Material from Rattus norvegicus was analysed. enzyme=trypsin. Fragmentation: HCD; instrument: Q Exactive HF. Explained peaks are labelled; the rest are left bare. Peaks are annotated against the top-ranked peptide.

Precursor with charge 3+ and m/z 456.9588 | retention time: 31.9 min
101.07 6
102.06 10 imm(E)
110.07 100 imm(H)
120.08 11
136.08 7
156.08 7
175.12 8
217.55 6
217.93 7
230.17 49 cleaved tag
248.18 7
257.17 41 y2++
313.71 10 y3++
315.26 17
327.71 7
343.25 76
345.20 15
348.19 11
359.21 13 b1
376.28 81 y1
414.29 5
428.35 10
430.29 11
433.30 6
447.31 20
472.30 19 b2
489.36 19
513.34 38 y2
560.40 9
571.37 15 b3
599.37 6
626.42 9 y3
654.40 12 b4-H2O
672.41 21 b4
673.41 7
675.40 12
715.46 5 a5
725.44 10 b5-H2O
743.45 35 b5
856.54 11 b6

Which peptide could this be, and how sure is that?
  (+229.16)-ELVTALHK(+229.16), 0.99

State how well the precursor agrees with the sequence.
Theory gives m/z 456.9587; the error is then +0.2 ppm.